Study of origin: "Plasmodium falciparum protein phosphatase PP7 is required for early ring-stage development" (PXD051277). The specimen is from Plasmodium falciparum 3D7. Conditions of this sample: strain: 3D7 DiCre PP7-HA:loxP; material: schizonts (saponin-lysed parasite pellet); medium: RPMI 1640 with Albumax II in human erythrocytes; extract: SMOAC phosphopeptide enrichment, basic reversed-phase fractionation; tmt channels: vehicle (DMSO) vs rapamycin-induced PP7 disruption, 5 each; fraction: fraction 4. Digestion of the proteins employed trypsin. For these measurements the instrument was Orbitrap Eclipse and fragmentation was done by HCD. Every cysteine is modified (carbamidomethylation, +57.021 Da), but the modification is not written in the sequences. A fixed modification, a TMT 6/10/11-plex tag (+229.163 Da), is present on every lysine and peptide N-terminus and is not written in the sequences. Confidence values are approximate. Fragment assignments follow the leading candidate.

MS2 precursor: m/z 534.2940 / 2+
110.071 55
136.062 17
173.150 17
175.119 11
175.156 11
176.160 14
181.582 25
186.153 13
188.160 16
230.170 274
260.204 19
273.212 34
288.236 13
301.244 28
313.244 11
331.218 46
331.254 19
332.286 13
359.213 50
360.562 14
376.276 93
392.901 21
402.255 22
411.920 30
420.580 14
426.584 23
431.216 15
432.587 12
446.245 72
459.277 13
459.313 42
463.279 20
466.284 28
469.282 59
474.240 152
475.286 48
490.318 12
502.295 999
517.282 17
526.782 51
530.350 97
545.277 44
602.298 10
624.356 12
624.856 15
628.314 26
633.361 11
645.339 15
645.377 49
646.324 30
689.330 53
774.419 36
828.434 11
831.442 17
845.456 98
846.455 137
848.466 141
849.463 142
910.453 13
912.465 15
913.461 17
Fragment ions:
175.119 y1
230.170 intact tag
331.218 a1
359.213 b1
402.255 y3
446.245 b2
Peptide: ESGYRAR
Match probability: 90%
Modified residues: only the fixed ones
Monoisotopic mass: 1066.5722 Da
Precursor error: +1.1 ppm
Explained intensity: 14%
Cleavages seen: 4 of 6
Organism: Plasmodium falciparum